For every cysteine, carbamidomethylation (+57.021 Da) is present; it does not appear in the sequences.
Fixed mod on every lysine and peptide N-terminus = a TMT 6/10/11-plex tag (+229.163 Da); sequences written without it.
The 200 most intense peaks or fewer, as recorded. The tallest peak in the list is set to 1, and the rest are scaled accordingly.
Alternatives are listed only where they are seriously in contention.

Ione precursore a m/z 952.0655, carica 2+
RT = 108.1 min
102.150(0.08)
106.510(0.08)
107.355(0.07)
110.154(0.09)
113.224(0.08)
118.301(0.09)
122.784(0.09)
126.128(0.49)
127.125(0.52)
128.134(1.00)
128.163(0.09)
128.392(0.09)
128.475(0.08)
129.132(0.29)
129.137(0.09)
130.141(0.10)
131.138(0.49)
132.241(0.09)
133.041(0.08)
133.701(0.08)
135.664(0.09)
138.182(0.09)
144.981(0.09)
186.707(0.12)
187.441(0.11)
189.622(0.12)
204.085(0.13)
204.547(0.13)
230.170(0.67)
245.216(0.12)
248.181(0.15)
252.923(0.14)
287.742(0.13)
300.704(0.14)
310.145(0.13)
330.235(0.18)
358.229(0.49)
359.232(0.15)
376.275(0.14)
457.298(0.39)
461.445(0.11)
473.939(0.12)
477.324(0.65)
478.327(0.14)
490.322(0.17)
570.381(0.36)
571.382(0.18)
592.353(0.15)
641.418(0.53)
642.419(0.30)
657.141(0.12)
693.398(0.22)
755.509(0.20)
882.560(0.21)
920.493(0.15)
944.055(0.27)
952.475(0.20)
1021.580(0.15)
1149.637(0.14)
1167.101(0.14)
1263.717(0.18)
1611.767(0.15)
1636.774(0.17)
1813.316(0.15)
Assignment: QVLALQSQLTDTK
Probability correct: 99%
Formula: C78[13C]8H149N19[15N]2O26
Theoretical neutral mass: 1902.1192 Da
Mass error: -1.4 ppm
Backbone bonds with an ion: 10 of 12
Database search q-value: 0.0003
Organism: Felis catus
Observed mass: 1902.116 Da
Order not shown by the fragments: S7-L9
Peaks accounted for: 128.134 -> reporter, 230.170 -> intact tag, 477.324 -> y2, 641.418 -> b4, 127.125 -> reporter, 126.128 -> reporter, 131.138 -> reporter, 358.229 -> b1, 457.298 -> b2, 570.381 -> b3, 642.419 -> b4 M+1, 129.132 -> reporter, 693.398 -> y4, 882.560 -> b6, 330.235 -> a1, 571.382 -> b3 M+1, 359.232 -> b1 M+1, 592.353 -> y3, 1021.580 -> y7, 376.275 -> y1, 1149.637 -> y8, 478.327 -> y2 M+1, 130.141 -> reporter, 129.137 -> reporter

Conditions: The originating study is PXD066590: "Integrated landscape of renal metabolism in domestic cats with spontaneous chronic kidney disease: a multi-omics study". The specimen is from Felis catus. Digestion: trypsin. Data acquired on Orbitrap Fusion Lumos.